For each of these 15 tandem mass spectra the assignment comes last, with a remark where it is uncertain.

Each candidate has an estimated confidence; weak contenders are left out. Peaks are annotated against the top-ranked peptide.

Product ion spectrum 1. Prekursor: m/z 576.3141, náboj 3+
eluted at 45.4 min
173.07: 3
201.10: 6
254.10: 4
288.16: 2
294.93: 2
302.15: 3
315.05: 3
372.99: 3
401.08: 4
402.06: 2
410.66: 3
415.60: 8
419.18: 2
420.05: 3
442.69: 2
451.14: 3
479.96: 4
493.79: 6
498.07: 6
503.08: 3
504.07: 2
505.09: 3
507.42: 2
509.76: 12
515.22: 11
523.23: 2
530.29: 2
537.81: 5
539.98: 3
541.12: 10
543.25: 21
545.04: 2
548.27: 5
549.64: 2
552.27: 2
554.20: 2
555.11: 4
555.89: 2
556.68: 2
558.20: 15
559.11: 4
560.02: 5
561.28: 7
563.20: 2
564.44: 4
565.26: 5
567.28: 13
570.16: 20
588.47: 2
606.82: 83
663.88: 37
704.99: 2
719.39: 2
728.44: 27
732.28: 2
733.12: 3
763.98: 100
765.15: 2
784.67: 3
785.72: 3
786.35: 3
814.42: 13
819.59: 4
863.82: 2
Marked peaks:
173.07	a2
201.10	b2
254.10	b3-H2O
401.08	b4
415.60	y4++
493.79	y6++
509.76	y11+++
515.22	b5
543.25	y12+++
558.20	y7++
588.47	y2
606.82	y8++
663.88	y9++
728.44	y10++
763.98	y11++
814.42	y12++
Match: VTAENPEGVIEHK[TMTpro], probability 99%
Calculated monoisotopic mass: 1725.9222 Da | Error: -1.0 ppm

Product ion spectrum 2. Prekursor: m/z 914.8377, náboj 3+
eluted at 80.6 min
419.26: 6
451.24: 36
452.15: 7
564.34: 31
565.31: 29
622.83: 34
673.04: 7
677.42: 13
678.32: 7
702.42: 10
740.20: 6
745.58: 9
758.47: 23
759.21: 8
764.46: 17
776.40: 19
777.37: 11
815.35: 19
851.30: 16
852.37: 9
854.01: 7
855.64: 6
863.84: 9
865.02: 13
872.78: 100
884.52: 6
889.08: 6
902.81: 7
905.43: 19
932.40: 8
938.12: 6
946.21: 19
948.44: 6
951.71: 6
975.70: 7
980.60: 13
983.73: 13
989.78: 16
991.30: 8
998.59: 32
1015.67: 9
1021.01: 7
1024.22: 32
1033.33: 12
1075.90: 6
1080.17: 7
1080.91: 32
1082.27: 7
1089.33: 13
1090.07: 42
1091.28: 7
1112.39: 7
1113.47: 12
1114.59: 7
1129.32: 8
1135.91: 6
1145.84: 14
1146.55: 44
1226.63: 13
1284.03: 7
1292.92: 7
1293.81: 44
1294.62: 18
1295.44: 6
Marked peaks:
451.24	y1
452.15	y1 iso1
564.34	y2
622.83	b8++
677.42	y3
678.32	y3 iso1
758.47	b11++ or b4-H2O
764.46	y4
776.40	b4
777.37	b4 iso1
815.35	b12++
863.84	b13-NH3++ or b13-H2O++
872.78	b13++
946.21	b14++
980.60	y6-H2O or b15-H2O++
983.73	y15++
989.78	b15++
998.59	y6
1024.22	b16-H2O++
1033.33	b16++
1089.33	b17++
1113.47	y7
1114.59	y7 iso1
1146.55	b18++
1226.63	y8
Match: [TMTpro]-RISDSHEDTGILDFSSLLK[TMTpro] selected as M+1, probability 99%
Calculated monoisotopic mass: 2740.4893 Da

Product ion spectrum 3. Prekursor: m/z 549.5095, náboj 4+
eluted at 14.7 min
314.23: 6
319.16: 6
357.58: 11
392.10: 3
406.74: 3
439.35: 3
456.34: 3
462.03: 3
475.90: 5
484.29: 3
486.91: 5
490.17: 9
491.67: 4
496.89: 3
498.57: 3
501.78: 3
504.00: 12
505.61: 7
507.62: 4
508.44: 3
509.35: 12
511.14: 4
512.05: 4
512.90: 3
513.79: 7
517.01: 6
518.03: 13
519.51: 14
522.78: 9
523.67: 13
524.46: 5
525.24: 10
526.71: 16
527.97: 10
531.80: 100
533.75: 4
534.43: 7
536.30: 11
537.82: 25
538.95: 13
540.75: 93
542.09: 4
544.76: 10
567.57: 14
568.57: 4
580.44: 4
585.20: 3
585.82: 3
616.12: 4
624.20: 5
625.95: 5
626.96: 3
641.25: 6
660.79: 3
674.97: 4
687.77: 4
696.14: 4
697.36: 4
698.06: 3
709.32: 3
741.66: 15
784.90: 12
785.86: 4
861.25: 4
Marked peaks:
319.16	y3
357.58	b4++
456.34	y4
490.17	b2
509.35	y10-H2O++
523.67	y16+++
641.25	y6
741.66	y15++
784.90	y16++
Match: [TMTpro]-GQHSSGSSQSSGYGQHGSR, probability 99%
Calculated monoisotopic mass: 2194.0072 Da | Error: +0.8 ppm

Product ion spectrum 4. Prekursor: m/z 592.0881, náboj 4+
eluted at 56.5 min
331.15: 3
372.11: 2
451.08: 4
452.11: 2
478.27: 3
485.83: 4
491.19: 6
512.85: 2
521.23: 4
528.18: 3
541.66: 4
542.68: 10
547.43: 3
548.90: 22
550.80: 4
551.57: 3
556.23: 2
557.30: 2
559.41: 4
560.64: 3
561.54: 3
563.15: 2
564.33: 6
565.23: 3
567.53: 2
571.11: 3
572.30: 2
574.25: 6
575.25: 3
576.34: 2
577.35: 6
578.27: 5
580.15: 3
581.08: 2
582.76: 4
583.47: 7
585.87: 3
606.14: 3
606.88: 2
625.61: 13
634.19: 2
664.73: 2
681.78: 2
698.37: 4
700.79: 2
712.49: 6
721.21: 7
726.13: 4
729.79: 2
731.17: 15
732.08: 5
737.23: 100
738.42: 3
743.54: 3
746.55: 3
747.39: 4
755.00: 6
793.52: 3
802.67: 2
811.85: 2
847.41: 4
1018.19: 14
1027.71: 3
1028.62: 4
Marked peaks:
331.15	y2
491.19	b2
559.41	y4
721.21	b4
731.17	b14+++
743.54	y6
1018.19	b13++
Match: [TMTpro]-AN[Deamidated]DDLK[TMTpro]ENIAIVERR, probability 95%
Calculated monoisotopic mass: 2364.3258 Da | Error: -1.1 ppm

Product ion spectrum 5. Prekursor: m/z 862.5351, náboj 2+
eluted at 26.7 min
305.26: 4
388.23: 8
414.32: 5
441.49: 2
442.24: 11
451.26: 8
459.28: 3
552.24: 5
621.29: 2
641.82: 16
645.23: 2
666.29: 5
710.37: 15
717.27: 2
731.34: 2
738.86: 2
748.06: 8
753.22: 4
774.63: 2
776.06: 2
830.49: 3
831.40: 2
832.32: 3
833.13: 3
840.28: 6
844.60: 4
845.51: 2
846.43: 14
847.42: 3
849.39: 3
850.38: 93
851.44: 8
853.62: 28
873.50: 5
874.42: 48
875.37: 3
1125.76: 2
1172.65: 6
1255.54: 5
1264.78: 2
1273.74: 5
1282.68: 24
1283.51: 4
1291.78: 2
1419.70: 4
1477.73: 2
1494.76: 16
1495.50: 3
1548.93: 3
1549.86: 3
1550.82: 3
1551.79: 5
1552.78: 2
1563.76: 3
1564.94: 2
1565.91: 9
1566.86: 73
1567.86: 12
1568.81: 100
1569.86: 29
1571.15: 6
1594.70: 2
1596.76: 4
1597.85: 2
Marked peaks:
414.32	a1
442.24	b1
451.26	y1
552.24	y2
641.82	y6++
666.29	y3
753.22	y4
832.32	y5-H2O
846.43	a2
850.38	y5
851.44	y5 iso1
853.62	precursor-H2O++
874.42	b2
875.37	b2 iso1
1172.65	b5
1264.78	y6-H2O
1273.74	b6
1282.68	y6
1283.51	y6 iso1
Match: [TMTpro]-HK[TMTpro]PSNTK[TMTpro], probability 99%
Calculated monoisotopic mass: 1723.0562 Da | Error: -0.3 ppm

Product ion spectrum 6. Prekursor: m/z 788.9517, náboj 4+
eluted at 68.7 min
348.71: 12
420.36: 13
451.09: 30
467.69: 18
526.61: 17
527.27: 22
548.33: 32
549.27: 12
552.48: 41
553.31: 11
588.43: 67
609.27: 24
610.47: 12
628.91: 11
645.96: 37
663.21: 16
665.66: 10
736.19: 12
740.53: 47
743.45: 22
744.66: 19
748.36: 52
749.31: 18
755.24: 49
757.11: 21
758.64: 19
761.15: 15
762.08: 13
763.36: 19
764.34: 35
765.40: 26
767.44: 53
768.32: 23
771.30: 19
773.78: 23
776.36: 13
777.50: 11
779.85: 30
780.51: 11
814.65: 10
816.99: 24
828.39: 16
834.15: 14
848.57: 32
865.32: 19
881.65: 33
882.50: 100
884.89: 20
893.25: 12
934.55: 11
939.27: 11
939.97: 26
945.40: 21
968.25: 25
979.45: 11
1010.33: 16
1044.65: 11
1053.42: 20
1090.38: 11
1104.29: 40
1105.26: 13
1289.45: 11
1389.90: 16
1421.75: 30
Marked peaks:
451.09	y1
588.43	y11+++
645.96	y13+++
663.21	a4
865.32	y5
882.50	y11++
939.97	y12++
968.25	y13++
1053.42	y15++
1104.29	b8
1105.26	b8 iso1
Match: [TMTpro]-VSAENEIGIGDPSPPSK[TMTpro]PVFAK[TMTpro] selected as M+1, probability 80%

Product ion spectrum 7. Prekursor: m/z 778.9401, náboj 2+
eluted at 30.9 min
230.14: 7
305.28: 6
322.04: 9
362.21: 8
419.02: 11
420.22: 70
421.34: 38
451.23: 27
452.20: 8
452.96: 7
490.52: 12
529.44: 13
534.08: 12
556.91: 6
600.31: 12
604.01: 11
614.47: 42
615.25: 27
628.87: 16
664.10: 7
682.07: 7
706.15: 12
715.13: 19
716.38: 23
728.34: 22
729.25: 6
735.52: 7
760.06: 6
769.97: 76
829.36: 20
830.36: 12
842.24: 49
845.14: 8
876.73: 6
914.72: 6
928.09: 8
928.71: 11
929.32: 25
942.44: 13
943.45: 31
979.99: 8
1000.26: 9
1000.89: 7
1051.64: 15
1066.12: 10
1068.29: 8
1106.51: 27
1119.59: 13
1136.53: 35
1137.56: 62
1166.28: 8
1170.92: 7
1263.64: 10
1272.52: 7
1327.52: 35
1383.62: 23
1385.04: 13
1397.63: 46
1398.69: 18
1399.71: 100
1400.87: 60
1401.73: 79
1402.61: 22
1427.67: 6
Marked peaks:
420.22	b1
451.23	y1
452.20	y1 iso1
600.31	a3
614.47	y2
829.36	b5
830.36	b5 iso1
942.44	b6
1119.59	y7-NH3
1136.53	y7
Match: [TMTpro]-DHASNIYK[TMTpro] selected as M+1, probability 90%; [TMTpro]-DHASN[Deamidated]IYK[TMTpro], probability 10%
The 1 Da shift has two readings: isotope or deamidation.
Calculated monoisotopic mass: 1554.8651 Da

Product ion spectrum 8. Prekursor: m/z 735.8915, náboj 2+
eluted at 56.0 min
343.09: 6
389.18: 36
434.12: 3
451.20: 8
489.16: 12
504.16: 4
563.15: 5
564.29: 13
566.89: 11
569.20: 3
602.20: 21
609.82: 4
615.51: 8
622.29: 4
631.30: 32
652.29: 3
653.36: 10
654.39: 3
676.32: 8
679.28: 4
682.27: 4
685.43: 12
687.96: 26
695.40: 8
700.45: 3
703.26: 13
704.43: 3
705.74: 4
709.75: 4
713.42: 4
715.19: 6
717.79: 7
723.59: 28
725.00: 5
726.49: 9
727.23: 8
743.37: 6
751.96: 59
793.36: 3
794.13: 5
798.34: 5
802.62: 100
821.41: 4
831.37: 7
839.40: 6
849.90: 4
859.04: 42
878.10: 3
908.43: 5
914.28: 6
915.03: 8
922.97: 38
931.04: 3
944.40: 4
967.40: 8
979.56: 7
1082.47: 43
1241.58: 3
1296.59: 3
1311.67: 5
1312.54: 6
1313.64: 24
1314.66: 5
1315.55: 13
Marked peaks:
389.18	y3
434.12	b1
504.16	y4
563.15	b2
676.32	b3
821.41	b4-H2O
839.40	b4
908.43	y7
967.40	b5
1082.47	b6
1296.59	b8
Match: [TMTpro]-EELYQN[Deamidated]LTR, probability 75%

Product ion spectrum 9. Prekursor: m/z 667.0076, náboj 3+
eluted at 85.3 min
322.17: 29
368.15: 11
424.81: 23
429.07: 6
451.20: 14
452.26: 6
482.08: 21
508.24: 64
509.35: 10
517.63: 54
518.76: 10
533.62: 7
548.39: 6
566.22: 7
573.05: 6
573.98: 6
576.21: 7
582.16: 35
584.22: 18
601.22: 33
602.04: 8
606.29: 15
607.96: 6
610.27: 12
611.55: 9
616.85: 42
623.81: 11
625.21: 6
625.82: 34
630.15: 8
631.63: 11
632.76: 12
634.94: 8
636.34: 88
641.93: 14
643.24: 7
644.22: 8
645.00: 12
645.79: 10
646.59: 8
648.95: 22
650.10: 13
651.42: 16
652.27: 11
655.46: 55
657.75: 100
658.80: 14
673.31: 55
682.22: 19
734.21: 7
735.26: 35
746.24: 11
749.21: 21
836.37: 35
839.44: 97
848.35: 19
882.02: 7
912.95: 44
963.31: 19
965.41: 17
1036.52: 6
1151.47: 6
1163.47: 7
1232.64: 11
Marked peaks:
322.17	y2
424.81	b5++
508.24	y3
509.35	y3 iso1
517.63	b7++
576.21	y9++
582.16	b8++
616.85	b9-H2O++
623.81	y10-H2O++
625.82	b9++
632.76	y10++
636.34	y4 or b3
673.31	b10-H2O++ or y11-H2O++
682.22	y11++ or b10++
735.26	b4
746.24	b11++
749.21	y5
836.37	y6
839.44	b12++
848.35	b5
912.95	b13++
963.31	b6
965.41	y7
1036.52	y8
1151.47	y9
1163.47	b8
Match: [TMTpro]-SEDVLDAESIQWFR, probability 99%
Calculated monoisotopic mass: 1998.0019 Da | Error: -0.5 ppm

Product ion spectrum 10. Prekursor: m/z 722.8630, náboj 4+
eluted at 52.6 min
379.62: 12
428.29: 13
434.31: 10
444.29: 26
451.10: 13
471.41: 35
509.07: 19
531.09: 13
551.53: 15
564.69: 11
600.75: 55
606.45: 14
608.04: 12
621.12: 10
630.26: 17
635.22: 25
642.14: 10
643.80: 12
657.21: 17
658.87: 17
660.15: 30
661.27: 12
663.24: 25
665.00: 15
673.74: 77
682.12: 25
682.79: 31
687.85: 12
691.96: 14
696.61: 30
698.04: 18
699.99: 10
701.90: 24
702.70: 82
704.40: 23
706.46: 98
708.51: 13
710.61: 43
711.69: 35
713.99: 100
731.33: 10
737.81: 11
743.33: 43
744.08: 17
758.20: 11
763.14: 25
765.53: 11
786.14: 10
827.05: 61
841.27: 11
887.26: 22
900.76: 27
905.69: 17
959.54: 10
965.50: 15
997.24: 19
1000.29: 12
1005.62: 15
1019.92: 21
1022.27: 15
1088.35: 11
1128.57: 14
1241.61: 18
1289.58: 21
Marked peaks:
531.09	y4
660.15	y5
661.27	y5 iso1
682.79	y11++
704.40	b4
706.46	b10++
731.33	y6
763.14	b11++
827.05	b12++
900.76	b13++
959.54	y8 or y16++
1022.27	b15++
1088.35	y9
Match: [TMTpro]-GTQLHEANQQLQFENNAEDLQR selected as M+1, probability 98%
Calculated monoisotopic mass: 2886.4181 Da

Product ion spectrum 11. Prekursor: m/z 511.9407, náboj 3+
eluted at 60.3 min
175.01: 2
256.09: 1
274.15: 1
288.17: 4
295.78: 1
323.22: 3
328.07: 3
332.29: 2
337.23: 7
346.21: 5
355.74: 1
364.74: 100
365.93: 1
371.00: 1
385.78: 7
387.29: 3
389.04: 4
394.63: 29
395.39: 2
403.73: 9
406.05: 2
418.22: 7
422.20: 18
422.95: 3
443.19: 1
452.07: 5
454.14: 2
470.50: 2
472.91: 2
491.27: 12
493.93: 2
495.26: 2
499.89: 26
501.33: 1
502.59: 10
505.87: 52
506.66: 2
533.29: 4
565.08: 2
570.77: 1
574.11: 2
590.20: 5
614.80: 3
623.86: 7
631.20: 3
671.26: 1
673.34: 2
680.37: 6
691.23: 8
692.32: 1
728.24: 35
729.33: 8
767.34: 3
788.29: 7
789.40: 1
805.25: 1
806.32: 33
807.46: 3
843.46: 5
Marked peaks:
288.17	y2
364.74	y6++
387.29	y3
394.63	b5-H2O++
403.73	b5++
418.22	b1
422.20	y7++
472.91	y8++
505.87	precursor-H2O+++
533.29	b2
590.20	b3
623.86	b9++
631.20	y5
673.34	b4-H2O
680.37	b10++
691.23	b4
692.32	b4 iso1
728.24	y6
729.33	y6 iso1
806.32	b5
807.46	b5 iso1
843.46	y7
Match: [TMTpro]-LN[Deamidated]GTDPEDVIR, probability 98%
Calculated monoisotopic mass: 1532.8007 Da | Error: -0.3 ppm

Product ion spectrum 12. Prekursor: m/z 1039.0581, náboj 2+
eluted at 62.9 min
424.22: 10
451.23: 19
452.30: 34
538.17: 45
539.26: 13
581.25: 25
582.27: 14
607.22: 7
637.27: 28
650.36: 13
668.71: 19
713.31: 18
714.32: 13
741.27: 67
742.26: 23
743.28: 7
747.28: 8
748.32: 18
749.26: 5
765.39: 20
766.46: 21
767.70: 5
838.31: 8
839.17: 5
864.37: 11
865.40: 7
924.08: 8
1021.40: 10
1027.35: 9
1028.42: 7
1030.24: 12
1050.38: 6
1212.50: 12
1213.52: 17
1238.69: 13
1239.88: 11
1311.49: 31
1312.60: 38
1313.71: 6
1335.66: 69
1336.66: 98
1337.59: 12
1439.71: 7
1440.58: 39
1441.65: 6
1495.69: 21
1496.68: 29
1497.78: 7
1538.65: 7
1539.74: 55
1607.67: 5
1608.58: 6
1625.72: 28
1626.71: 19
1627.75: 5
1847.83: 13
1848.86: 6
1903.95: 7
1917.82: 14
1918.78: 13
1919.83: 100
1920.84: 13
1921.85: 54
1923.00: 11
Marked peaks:
424.22	a1
451.23	y1
452.30	b1
538.17	y2
539.26	y2 iso1
581.25	b2
637.27	y3
713.31	a3
741.27	b3
742.26	b3 iso1
747.28	y4-H2O
748.32	y4-NH3 or y10++
765.39	y4
838.31	b4
839.17	b4 iso1
864.37	y5
865.40	y5 iso1
1021.40	a6
1030.24	precursor-NH3++
1212.50	b7
1238.69	y8
1239.88	y8 iso1
1311.49	b8
1335.66	y9
1439.71	b9
1495.69	y10
1538.65	b10
1625.72	b11
1626.71	b11 iso1
Match: [TMTpro]-FEC[Carbamidomethyl]PPNYVQVSK[TMTpro] selected as M+1, probability 80%; [TMTpro]-FEC[Carbamidomethyl]PPN[Deamidated]YVQVSK[TMTpro], probability 15%
The 1 Da shift has two readings: isotope or deamidation.

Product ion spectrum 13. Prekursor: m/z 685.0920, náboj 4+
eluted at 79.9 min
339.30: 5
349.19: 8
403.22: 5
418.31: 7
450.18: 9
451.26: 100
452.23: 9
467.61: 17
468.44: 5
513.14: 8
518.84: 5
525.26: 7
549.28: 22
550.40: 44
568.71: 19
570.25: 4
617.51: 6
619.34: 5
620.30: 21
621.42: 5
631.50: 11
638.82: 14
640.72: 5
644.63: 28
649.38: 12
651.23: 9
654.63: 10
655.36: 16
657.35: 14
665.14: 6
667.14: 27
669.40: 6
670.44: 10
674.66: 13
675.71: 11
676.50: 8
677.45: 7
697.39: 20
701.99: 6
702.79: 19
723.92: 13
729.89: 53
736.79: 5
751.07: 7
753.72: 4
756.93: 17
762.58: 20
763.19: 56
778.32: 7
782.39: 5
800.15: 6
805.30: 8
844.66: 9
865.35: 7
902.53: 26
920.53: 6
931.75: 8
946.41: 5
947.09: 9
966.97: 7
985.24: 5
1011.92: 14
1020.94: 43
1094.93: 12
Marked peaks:
349.19	y3++
418.31	b1
451.26	y1
452.23	y1 iso1
549.28	b2
550.40	y2
620.30	b3
621.42	b3 iso1
649.38	a4
697.39	y3
782.39	b12++
805.30	b5
902.53	y13++
966.97	y14++
1011.92	b16-H2O++
1020.94	b16++
1094.93	y17++ or b17++
Match: [TMTpro]-LMAGQEDSN[Ammonia-loss]GC[Carbamidomethyl]INYEAFVK[TMTpro], probability 65%; [TMTpro]-LMAGQEDSNGC[Carbamidomethyl]IN[Ammonia-loss]YEAFVK[TMTpro], probability 5%
The site of the modification is ambiguous.

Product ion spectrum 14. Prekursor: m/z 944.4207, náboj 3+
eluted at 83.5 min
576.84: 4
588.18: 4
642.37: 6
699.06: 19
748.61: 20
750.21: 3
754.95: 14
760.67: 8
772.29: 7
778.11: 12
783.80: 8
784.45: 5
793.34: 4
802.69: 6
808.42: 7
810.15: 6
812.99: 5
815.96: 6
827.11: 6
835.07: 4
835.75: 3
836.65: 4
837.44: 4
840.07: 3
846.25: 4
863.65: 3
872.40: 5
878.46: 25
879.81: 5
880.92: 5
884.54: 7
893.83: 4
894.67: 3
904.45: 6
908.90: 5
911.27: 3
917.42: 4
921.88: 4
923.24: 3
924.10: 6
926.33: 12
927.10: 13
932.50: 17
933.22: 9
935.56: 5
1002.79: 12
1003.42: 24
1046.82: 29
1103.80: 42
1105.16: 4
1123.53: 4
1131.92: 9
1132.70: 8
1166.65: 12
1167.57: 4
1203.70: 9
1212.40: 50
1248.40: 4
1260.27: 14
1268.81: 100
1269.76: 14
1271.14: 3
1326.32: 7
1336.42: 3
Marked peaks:
699.06	b9++
748.61	b10++
880.92	b13++
1003.42	b15++
1046.82	b16++
1103.80	b17++
1131.92	b18++
1212.40	b19++
1268.81	b20++
1336.42	y12
Match: [TMTpro]-MTEEEVEMLVAGHEDSNGC[Carbamidomethyl]INY, probability 99%
Calculated monoisotopic mass: 2830.2420 Da | Error: -0.6 ppm

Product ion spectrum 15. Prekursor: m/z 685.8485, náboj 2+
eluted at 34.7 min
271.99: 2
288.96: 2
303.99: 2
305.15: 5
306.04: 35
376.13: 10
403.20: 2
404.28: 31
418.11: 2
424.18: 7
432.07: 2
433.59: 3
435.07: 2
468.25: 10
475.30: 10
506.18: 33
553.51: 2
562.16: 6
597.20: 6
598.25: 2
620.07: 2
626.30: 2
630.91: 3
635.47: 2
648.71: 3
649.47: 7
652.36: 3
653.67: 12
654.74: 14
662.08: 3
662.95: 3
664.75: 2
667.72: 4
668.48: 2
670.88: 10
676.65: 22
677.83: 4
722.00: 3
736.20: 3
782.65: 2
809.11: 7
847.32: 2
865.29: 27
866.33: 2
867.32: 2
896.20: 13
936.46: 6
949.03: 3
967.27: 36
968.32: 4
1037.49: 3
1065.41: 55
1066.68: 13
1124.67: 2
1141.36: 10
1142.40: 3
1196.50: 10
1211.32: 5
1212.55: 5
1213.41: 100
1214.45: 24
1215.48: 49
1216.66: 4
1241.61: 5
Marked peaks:
288.96	y2-NH3
306.04	y2
376.13	a1
404.28	b1
418.11	y3-NH3
435.07	y3
475.30	b2
506.18	y4
562.16	b3
649.47	b4
676.65	precursor-H2O++
736.20	b5
809.11	y7
847.32	b6-H2O
865.29	b6
866.33	b6 iso1
896.20	y8
936.46	b7
967.27	y9
968.32	y9 iso1
1037.49	a8
1065.41	b8
1196.50	b9
Match: [TMTpro]-VASSSEAEMR, probability 99%
Calculated monoisotopic mass: 1369.6832 Da | Error: -0.6 ppm

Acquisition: Species sampled: Homo sapiens. The enzyme used for digestion was trypsin. Spectra were acquired by CID fragmentation; the instrument was Orbitrap Fusion Lumos. Fragments were measured at unit resolution, so match them within 0.5 m/z.